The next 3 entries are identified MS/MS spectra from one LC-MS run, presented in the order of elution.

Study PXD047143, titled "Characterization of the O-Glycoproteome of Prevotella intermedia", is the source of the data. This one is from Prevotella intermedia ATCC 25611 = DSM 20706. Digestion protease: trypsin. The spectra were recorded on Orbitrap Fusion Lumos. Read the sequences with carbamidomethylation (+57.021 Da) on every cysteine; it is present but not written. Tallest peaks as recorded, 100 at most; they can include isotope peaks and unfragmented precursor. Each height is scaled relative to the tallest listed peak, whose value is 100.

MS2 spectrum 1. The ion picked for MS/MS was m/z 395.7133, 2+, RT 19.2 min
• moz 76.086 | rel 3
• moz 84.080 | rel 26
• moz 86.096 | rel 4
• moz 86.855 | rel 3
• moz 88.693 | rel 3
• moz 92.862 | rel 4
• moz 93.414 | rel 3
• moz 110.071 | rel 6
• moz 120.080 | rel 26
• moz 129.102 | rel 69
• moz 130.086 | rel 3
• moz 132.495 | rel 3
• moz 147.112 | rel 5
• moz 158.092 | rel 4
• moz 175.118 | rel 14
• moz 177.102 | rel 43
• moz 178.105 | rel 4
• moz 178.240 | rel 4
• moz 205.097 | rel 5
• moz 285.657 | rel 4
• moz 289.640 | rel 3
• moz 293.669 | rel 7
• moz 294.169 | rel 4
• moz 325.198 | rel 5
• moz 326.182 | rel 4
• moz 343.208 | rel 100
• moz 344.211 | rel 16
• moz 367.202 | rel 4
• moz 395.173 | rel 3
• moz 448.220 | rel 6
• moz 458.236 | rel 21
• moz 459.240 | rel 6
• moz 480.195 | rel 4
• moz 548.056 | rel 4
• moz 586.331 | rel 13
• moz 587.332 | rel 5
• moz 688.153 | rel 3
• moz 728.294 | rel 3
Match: GFKDPAR (confidence 99%)
Molecular formula: C35H55N11O10; Explained intensity: 70%; Precursor neutral mass: 789.412 Da
Interpreted peaks: y3 at 343.208, a2 at 177.102, immonium K-NH3 at 84.080, immonium F at 120.080, y4 at 458.236, y3 iso1 at 344.211, y1 at 175.118, y5 at 586.331, y5 2+ at 293.669, y4 iso1 at 459.240, b4 at 448.220, y3-H2O at 325.198, y5 iso1 at 587.332, b2 at 205.097, y1-NH3 at 158.092, a2 iso1 at 178.105, y3-NH3 at 326.182, y5 2+ iso1 at 294.169, y6 2+ at 367.202

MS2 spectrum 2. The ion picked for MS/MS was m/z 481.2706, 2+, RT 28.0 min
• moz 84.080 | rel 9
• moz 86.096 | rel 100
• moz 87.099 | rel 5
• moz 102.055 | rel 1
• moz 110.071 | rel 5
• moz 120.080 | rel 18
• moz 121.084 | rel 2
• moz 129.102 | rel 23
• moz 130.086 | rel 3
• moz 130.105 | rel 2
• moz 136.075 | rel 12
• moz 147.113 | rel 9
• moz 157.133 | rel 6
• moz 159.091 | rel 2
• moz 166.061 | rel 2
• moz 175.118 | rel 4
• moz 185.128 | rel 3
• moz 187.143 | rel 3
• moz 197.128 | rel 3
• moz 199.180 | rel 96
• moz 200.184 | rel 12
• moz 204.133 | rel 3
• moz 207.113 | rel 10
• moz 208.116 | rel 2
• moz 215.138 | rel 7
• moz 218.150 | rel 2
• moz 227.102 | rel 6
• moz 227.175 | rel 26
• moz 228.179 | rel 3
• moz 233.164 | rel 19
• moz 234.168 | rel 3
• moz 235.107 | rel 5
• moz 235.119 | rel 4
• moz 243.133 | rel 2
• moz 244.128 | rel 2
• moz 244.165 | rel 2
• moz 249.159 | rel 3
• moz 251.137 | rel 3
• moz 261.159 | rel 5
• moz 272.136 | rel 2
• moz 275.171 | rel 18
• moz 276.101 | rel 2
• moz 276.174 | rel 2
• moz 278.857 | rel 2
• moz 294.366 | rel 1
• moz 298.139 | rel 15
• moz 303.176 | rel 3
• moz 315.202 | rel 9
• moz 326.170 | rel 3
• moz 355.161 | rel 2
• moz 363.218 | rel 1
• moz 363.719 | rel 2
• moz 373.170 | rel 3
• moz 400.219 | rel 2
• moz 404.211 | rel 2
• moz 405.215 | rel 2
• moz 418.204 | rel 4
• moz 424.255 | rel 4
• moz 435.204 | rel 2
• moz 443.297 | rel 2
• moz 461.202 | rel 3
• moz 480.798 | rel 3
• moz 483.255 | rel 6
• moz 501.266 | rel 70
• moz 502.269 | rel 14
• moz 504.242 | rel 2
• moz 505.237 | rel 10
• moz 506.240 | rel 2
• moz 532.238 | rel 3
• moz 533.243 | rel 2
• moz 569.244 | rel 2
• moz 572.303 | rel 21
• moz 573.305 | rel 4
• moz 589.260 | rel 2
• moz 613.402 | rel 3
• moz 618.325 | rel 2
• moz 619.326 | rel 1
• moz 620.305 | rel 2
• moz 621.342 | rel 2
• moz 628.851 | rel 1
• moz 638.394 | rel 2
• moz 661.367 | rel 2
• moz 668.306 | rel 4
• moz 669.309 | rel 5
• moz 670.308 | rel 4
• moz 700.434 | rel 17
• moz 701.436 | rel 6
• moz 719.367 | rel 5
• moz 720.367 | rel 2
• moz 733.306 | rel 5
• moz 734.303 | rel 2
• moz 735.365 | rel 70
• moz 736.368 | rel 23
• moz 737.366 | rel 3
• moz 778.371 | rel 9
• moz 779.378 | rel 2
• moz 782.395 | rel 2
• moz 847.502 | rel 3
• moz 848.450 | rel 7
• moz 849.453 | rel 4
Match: IIYAPEAGK (confidence 99%)
Molecular formula: C45H72N10O13; Explained intensity: 71%; Precursor neutral mass: 960.527 Da
Interpreted peaks: immonium L/I at 86.096, a2 at 199.180, y7 at 735.365, y5 at 501.266, b2 at 227.175, y7 iso1 at 736.368, y1-H2O at 129.102, y6 at 572.303, y3 at 275.171, internal APE at 298.139, y5 iso1 at 502.269, immonium Y at 136.075, a2 iso1 at 200.184, internal YA-CO at 207.113, y1 at 147.113, immonium K-NH3 at 84.080, y8 at 848.450, internal PE at 227.102, y5-H2O at 483.255, immonium L/I iso1 at 87.099, internal YA at 235.107, y6 iso1 at 573.305, y8 iso1 at 849.453, y5 2+ at 251.137, y7 iso2 at 737.366, y1-NH3 at 130.086, b2 iso1 at 228.179, y2 at 204.133, internal YAPE at 461.202, y1-H2O iso1 at 130.105, internal PEAG at 355.161, y4 at 404.211, internal YA-CO iso1 at 208.116, y3 iso1 at 276.174, immonium E at 102.055

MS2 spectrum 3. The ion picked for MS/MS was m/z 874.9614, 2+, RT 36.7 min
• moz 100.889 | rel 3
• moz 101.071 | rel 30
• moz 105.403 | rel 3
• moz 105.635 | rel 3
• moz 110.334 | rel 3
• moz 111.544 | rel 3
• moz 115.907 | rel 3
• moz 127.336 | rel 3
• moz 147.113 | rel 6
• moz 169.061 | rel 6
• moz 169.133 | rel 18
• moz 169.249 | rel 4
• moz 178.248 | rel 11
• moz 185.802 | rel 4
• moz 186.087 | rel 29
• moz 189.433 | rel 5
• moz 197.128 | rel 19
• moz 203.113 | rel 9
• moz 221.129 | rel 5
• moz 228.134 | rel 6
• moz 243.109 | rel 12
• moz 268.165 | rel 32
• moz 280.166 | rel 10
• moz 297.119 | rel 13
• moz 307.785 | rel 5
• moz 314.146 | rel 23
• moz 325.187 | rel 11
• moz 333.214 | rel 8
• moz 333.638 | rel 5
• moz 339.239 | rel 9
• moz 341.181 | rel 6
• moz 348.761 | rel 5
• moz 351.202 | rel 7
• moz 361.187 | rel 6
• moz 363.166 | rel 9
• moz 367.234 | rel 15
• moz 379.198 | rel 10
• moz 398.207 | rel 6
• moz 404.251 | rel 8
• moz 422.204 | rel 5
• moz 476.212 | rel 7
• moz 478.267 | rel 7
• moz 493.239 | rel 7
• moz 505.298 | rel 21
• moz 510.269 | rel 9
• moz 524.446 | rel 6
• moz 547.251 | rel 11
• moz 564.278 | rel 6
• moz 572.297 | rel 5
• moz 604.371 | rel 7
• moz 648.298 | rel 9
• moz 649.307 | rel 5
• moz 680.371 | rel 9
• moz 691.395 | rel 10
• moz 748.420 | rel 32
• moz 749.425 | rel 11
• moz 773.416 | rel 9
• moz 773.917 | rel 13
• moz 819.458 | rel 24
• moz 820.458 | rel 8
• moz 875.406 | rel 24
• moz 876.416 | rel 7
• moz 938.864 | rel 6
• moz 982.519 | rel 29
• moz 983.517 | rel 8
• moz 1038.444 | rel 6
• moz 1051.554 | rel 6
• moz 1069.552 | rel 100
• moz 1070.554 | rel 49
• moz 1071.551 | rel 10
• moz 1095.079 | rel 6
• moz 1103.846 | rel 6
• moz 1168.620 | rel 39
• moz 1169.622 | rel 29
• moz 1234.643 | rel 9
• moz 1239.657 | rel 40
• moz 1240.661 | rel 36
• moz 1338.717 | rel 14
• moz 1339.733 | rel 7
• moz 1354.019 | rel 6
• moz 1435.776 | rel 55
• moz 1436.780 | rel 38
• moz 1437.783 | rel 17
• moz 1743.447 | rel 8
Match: ANQPVAVSYAGSVTASVK (confidence 99%)
Molecular formula: C76H125N21O26; Explained intensity: 75%; Precursor neutral mass: 1747.908 Da
Interpreted peaks: y11 at 1069.552, y15 at 1435.776, y11 iso1 at 1070.554, y13 at 1239.657, y12 at 1168.620, y15 iso1 at 1436.780, y13 iso1 at 1240.661, internal PVA at 268.165, y8 at 748.420, immonium Q at 101.071, y10 at 982.519, y12 iso1 at 1169.622, b2 at 186.087, y9 at 819.458, b3 at 314.146, y5 at 505.298, internal PV at 197.128, internal PV-CO at 169.133, y15 iso2 at 1437.783, internal PVAV at 367.234, y14 at 1338.717, y16-NH3 2+ at 773.917, b3-NH3 at 297.119, internal NQ at 243.109, y8 iso1 at 749.425, internal QPV at 325.187, y11 iso2 at 1071.551, y7 at 691.395, b5 at 510.269, y16-H2O 2+ at 773.416, b7 at 680.371, y10 iso1 at 983.517, y3 at 333.214, y4 at 404.251, y9 iso1 at 820.458, b5-NH3 at 493.239, y6 at 604.371, b6-NH3 at 564.278, y1 at 147.113, b2-NH3 at 169.061